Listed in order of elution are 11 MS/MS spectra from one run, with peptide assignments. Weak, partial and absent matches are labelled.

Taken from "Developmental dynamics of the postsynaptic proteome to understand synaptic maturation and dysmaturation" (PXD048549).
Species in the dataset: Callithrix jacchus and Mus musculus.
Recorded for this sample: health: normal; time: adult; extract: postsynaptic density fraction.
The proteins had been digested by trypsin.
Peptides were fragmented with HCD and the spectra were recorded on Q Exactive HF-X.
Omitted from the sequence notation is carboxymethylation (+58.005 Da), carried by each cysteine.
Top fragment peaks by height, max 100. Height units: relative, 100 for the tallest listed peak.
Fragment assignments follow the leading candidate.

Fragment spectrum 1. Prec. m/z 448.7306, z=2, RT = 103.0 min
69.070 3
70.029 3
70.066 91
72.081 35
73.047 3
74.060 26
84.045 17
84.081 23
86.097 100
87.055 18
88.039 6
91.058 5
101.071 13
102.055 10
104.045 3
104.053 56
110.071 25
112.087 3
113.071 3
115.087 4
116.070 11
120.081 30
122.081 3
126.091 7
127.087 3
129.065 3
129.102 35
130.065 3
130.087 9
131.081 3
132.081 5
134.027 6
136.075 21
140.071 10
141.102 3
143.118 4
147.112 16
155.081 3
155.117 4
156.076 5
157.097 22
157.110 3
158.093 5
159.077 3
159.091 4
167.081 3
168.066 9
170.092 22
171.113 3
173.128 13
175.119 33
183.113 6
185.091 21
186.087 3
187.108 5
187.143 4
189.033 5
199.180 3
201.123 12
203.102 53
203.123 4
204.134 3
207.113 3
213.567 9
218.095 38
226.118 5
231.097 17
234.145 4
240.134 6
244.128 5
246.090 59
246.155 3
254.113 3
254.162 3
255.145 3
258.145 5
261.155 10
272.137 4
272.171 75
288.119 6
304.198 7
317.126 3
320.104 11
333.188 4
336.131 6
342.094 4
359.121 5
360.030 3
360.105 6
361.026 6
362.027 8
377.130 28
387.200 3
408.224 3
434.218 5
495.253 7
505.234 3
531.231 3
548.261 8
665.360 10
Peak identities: {"y1": 147.112, "y2": 261.155, "y3": 408.224, "y4": 495.253, "y6": 665.360, "y6(2+)": 333.188, "b2": 231.097, "b3": 288.119, "y1-18": 129.102, "y1-17": 130.087, "y2-17": 244.128, "a1": 74.060, "a2": 203.102, "int. GLS-18": 240.134, "int. GLS": 258.145, "imm. E-18": 84.045, "imm. K-17": 84.081, "imm. L/I": 86.097, "imm. N": 87.055, "imm. E": 102.055, "imm. F": 120.081}
Sequence: TEGLSFNK isolated at M+1 (0.80)

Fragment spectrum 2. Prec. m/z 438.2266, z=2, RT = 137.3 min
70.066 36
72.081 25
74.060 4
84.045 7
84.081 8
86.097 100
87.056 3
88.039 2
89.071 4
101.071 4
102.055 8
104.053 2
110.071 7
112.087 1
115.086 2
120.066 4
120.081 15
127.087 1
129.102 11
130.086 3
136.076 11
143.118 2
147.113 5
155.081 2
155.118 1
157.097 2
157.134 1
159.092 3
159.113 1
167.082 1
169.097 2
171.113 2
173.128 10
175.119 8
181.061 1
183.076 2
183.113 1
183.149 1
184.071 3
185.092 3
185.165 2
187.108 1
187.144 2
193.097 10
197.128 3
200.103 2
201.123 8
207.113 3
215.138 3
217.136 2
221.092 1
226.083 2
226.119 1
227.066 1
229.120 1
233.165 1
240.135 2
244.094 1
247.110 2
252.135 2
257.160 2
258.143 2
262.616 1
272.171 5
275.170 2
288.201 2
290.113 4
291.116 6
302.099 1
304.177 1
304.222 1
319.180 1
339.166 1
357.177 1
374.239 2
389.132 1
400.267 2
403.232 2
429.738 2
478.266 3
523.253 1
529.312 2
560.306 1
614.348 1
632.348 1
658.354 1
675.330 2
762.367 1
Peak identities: {"y1": 147.113, "y2": 275.170, "y3": 374.239, "y5": 560.306, "y6": 675.330, "y7": 762.367, "b2": 201.123, "y1-18": 129.102, "y1-17": 130.086, "y2-18": 257.160, "y2-17": 258.143, "b2-18": 183.113, "a2": 173.128, "int. DAD": 302.099, "int. SDAD": 389.132, "imm. V": 72.081, "imm. Q-17": 84.045, "imm. K-17": 84.081, "imm. L/I": 86.097, "imm. D": 88.039, "imm. Q": 101.071}
Sequence: LSDADVQK (0.85)
Monoisotopic mass: 874.4396 Da

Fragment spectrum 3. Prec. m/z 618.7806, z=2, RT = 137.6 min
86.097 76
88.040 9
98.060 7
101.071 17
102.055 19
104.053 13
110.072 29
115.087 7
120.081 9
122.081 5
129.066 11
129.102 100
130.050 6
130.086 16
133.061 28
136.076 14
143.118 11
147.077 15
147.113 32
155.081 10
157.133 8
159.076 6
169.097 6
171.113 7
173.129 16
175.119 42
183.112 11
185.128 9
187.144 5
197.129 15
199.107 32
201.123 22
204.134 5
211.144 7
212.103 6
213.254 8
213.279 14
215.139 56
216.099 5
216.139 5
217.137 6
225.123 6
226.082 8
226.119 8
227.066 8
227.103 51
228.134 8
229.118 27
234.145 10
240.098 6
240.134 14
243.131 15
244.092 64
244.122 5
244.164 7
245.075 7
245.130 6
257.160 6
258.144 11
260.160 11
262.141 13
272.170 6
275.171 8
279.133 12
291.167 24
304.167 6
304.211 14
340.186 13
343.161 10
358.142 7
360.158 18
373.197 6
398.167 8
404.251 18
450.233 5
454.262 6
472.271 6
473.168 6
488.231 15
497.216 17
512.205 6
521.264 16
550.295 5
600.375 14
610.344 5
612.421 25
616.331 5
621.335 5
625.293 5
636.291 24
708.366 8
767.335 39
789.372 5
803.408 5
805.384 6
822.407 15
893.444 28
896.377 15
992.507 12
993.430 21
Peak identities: {"y1": 175.119, "y4": 450.233, "y5": 521.264, "y6": 636.291, "y7": 767.335, "y8": 896.377, "y9": 993.430, "y9(2+)": 497.216, "b2": 243.131, "b3": 340.186, "b2-18": 225.123, "a1": 102.055, "a2": 215.139, "int. PEM": 358.142, "int. PEMD": 473.168, "imm. L/I": 86.097, "imm. D": 88.040, "imm. M": 104.053}
Sequence: ELPEMDATSSR isolated at M+1 (0.99)
Monoisotopic mass: 1234.5500 Da
Taxon: Callithrix jacchus

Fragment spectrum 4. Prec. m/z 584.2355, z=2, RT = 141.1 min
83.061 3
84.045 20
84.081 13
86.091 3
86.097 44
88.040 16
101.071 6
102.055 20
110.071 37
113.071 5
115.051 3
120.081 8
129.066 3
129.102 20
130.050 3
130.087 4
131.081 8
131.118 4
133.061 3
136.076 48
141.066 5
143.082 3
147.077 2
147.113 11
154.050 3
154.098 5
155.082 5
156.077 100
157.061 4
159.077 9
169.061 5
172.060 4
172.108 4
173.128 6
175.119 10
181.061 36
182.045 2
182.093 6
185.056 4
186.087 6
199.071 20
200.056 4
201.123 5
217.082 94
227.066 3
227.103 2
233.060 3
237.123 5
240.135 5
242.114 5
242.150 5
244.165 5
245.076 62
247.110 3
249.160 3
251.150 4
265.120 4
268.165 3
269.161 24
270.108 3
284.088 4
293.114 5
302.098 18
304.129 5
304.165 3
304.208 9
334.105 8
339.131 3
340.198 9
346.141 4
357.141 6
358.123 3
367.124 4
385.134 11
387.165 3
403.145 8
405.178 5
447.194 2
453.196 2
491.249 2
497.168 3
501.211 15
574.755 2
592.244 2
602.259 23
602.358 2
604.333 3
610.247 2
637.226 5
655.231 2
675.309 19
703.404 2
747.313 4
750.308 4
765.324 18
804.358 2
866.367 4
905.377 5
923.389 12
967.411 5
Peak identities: {"y1": 156.077, "y2": 269.161, "y3": 340.198, "y4": 501.211, "y5": 602.259, "y6": 765.324, "y7": 866.367, "y8": 923.389, "b2": 245.076, "b3": 302.098, "b4": 403.145, "y2-18": 251.150, "y6-18": 747.313, "y8-18": 905.377, "y8-18(2+)": 453.196, "b2-18": 227.066, "b3-18": 284.088, "b4-18": 385.134, "a1": 88.040, "a2": 217.082, "int. GT-28": 131.081, "int. GT-18": 141.066, "int. GT": 159.077, "int. CA": 233.060, "int. TY-28": 237.123, "int. TY": 265.120, "int. TCA": 334.105, "int. CAL": 346.141, "int. YTCA": 497.168, "imm. E-18": 84.045, "imm. L/I": 86.097, "imm. E": 102.055, "imm. H": 110.071, "imm. Y": 136.076}
Sequence: DEGTYTCALH (0.99)
Monoisotopic mass: 1166.4550 Da
Taxon: Callithrix jacchus

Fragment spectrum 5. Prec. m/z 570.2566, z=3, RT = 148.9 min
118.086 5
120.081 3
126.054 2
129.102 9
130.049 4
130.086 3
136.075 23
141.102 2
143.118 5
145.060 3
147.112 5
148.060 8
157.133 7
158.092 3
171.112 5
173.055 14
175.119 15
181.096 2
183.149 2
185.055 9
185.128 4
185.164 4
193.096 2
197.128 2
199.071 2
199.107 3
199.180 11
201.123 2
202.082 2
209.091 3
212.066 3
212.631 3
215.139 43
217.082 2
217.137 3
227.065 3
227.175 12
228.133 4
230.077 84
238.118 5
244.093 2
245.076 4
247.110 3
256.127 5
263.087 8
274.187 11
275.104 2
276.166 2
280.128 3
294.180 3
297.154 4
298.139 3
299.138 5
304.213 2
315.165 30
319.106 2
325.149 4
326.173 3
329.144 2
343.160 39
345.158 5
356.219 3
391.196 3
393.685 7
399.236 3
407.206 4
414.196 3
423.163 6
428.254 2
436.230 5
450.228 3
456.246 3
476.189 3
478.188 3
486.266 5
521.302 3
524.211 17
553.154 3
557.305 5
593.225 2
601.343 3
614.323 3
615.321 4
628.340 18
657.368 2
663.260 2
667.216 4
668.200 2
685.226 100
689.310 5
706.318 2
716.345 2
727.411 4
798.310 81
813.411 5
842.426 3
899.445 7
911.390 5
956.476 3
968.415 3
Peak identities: {"y1": 148.060, "y2": 263.087, "b6": 689.310, "b6(2+)": 345.158, "b7(2+)": 393.685, "b8": 899.445, "b8(2+)": 450.228, "y1-18": 130.049, "y2-18": 245.076, "imm. Y": 136.075}
Sequence: HNSHVNPLPTGYEDE (0.45)

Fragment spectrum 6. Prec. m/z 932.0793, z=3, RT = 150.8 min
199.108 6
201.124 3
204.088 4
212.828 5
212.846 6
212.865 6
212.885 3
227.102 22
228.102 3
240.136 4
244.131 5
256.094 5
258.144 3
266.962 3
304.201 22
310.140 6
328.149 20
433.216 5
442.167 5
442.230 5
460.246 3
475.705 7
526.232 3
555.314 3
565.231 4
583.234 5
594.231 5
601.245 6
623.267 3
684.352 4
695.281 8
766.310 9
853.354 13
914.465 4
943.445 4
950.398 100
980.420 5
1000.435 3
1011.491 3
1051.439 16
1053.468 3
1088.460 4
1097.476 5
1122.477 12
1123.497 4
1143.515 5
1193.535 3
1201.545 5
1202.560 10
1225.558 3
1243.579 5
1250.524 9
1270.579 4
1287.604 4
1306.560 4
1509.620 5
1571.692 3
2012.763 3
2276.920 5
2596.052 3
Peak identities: {"y5": 433.216, "y6": 594.231, "y7": 695.281, "y8": 766.310, "y9": 853.354, "y10": 950.398, "y10(2+)": 475.705, "y11": 1051.439, "y11(2+)": 526.232, "y12": 1122.477, "y13": 1193.535, "y14": 1250.524, "y17": 1509.620, "b6": 601.245, "y23-17(2+)": 1088.460, "b3-18": 256.094, "b6-18": 583.234, "int. TP": 199.108, "int. EP": 227.102, "int. EK-18": 240.136, "int. AAT": 244.131, "int. EK": 258.144, "int. PET-18": 310.140, "int. PET": 328.149, "int. PSEK": 442.230, "int. PSEKI": 555.314, "int. PSEKIE": 684.352}
Sequence: GSEPETPSEKIEGSN(deam)GAATPSATCGSGGR isolated at M+1 (0.90)
Monoisotopic mass: 2792.2043 Da
Taxon: Callithrix jacchus

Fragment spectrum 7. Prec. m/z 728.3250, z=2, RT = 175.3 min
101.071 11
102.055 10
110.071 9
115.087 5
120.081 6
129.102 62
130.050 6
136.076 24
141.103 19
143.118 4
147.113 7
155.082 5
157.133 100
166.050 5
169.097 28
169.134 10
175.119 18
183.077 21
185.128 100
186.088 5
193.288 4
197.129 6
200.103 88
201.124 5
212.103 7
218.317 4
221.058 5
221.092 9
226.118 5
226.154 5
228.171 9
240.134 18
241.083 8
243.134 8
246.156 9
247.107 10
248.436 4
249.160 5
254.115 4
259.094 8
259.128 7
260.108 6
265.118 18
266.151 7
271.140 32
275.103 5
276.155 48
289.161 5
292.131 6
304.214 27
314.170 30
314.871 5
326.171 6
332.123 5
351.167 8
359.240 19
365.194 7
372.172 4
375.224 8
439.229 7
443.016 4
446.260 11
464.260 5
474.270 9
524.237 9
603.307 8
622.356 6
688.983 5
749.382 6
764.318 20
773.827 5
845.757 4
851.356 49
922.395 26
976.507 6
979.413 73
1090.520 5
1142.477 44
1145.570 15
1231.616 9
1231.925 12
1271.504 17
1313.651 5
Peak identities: {"y1": 175.119, "y2": 246.156, "y3": 359.240, "y4": 474.270, "y5": 603.307, "y6": 764.318, "y7": 851.356, "y8": 922.395, "y9": 979.413, "y10": 1142.477, "y11": 1271.504, "b2": 185.128, "b3": 314.170, "a2": 157.133, "int. YG": 221.092, "int. LE": 243.134, "int. YGA": 292.131, "imm. E": 102.055, "imm. Y": 136.076}
Sequence: ALEYGASCEDIAR (0.99)
Monoisotopic mass: 1454.6348 Da

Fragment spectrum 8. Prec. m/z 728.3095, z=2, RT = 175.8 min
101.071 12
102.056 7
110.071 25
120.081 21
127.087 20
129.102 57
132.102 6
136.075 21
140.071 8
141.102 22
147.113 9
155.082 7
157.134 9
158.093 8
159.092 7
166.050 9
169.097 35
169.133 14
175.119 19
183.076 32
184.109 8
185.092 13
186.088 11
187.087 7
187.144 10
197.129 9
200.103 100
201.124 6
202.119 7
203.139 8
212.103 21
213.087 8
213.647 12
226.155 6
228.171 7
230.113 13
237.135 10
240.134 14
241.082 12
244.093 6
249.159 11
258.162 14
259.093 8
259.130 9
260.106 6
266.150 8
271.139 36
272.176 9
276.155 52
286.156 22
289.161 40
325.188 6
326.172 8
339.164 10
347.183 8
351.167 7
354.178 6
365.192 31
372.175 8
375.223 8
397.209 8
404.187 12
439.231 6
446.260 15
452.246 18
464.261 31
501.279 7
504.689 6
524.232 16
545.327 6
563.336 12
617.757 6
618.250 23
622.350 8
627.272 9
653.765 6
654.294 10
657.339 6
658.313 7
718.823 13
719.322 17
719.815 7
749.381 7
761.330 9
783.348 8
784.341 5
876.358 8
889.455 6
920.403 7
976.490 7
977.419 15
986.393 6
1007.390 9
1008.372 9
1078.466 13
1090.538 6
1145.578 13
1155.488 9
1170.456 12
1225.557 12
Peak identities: {"y1": 175.119, "y2": 289.161, "y3": 404.187, "y6": 761.330, "y7": 876.358, "y8": 1007.390, "y9": 1170.456, "b2": 286.156, "y1-17": 158.093, "a2": 258.162, "imm. H": 110.071, "imm. Y": 136.075, "imm. W": 159.092}
Sequence: VWYMDGYHN(deam)NR (0.90)
Monoisotopic mass: 1454.6037 Da

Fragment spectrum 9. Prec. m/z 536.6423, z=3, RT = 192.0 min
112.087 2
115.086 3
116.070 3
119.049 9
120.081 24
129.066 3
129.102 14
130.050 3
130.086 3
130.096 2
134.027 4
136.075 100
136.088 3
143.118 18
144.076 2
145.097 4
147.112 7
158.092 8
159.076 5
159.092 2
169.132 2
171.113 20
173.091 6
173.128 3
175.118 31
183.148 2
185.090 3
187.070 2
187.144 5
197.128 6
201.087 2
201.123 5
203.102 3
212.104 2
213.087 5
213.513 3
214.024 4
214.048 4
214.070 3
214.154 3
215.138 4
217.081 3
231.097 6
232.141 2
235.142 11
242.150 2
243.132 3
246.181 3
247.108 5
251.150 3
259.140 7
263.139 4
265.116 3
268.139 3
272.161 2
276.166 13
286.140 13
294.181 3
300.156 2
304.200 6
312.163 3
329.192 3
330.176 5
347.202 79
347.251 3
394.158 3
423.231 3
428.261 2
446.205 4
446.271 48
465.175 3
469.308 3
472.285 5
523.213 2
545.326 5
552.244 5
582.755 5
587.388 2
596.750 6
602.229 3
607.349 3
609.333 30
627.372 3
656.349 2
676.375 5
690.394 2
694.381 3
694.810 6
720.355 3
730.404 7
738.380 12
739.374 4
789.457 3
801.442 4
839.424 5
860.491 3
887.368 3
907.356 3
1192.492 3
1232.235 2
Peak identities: {"y1": 147.112, "y2": 246.181, "y3(2+)": 173.128, "y5": 545.326, "y7": 730.404, "y8": 801.442, "b2": 173.091, "b4": 423.231, "b6": 607.349, "b7": 694.381, "y1-18": 129.102, "y1-17": 130.086, "y6-17": 656.349, "b7-18": 676.375, "b8-18": 789.457, "b9-18": 860.491, "a2": 145.097}
Sequence: TALHIASLAGQAEVVK (0.90)
Monoisotopic mass: 1606.9043 Da

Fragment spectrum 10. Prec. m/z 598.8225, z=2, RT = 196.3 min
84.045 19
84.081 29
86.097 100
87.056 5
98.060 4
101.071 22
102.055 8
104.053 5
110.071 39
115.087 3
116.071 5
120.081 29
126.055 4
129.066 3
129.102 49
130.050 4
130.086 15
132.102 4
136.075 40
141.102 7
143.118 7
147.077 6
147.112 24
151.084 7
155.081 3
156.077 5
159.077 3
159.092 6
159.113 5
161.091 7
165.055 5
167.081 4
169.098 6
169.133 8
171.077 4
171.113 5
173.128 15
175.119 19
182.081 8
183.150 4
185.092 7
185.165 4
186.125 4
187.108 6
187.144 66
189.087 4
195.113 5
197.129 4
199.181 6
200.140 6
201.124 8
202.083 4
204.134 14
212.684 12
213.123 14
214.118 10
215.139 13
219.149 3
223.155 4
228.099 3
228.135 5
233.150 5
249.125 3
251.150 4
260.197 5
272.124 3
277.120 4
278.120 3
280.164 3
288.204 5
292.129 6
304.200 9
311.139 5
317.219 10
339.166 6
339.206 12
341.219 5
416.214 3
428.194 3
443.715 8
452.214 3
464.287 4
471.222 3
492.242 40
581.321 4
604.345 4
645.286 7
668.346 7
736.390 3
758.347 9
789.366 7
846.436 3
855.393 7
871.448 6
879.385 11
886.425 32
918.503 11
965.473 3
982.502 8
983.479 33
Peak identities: {"y1": 147.112, "y2": 260.197, "y3": 317.219, "y4": 464.287, "y6": 668.346, "y9": 982.502, "b2": 215.139, "b4": 416.214, "y1-18": 129.102, "y1-17": 130.086, "y6-64": 604.345, "y9-64": 918.503, "y9-17": 965.473, "b2-18": 197.129, "a2": 187.144, "imm. K-17": 84.081, "imm. L/I": 86.097, "imm. N": 87.056, "imm. M": 104.053, "imm. F": 120.081}
Sequence: TISNLGM(ox)FGIK (0.90)
Monoisotopic mass: 1195.6271 Da

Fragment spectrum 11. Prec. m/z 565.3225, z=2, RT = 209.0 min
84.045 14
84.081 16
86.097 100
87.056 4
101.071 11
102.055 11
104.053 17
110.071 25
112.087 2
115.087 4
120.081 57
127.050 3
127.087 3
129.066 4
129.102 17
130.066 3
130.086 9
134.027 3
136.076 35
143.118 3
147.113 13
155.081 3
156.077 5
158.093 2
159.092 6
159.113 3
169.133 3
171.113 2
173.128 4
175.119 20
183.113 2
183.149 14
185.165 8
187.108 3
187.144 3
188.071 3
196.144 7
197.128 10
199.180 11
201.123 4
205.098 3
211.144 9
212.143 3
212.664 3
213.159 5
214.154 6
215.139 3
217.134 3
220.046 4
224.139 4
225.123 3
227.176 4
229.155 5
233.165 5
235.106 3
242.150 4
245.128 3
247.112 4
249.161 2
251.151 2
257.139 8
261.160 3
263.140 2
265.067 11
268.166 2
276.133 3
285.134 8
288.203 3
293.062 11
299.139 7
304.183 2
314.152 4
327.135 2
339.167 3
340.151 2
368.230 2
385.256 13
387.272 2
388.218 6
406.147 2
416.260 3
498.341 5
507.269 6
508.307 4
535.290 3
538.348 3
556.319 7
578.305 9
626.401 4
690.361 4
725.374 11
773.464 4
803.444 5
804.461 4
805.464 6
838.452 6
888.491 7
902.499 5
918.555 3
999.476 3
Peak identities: {"y1": 175.119, "y2": 288.203, "y3": 385.256, "y4": 498.341, "y5": 626.401, "y6": 773.464, "y7": 888.491, "b2": 242.150, "y1-17": 158.093, "y3-17": 368.230, "b2-18": 224.139, "b2-17": 225.123, "b3-18": 339.167, "b3-17": 340.151, "a1": 101.071, "a2": 214.154, "prec-18(2+)": 556.319, "imm. Q-17": 84.045, "imm. L/I": 86.097, "imm. R-17": 112.087, "imm. F": 120.081}
Sequence: QLDFQLPLR (0.90); or QLDFQLPIR (0.05)
Monoisotopic mass: 1128.6291 Da